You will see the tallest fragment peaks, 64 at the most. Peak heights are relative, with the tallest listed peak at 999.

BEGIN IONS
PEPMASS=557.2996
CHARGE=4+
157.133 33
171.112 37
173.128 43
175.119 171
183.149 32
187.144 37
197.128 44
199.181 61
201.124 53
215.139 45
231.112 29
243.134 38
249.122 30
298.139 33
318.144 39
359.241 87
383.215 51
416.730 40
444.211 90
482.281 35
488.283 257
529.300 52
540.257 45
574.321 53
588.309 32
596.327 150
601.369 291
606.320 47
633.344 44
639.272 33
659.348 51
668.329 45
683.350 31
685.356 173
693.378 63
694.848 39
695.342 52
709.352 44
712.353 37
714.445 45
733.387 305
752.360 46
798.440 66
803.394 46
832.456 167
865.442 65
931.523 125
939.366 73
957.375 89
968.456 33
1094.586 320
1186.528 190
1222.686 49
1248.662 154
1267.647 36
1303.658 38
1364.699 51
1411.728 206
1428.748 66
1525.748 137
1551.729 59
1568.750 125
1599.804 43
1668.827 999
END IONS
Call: KADEIQIYK(carb)YVVHNVAHR [90%]
Share of listed intensity explained: 37%
Cleavages seen: 12 of 17
Fragment assignments: {"y1": 175.119, "y3": 383.215, "y4": 482.281, "y5": 596.327, "y6": 733.387, "y7": 832.456, "y7(2+)": 416.730, "y8": 931.523, "y9": 1094.586, "y10(2+)": 633.344, "y11": 1428.748, "b4": 444.211, "b6": 685.356, "b7": 798.440, "y10-NH3": 1248.662, "y11-NH3": 1411.728, "b3-NH3": 298.139, "b6-NH3": 668.329}

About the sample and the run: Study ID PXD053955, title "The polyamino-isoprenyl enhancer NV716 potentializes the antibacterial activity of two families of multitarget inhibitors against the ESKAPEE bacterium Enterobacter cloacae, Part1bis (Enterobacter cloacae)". The sample derives from Enterobacter cloacae. Sample details: strain: ATCC 23355; material: cell lysate; extract: streptavidin enrichment of click-labelled proteins. The peptides come from proteins digested with trypsin. Instrument used: Q Exactive Plus. The software merged each recognised isotope cluster into one peak at charge 1.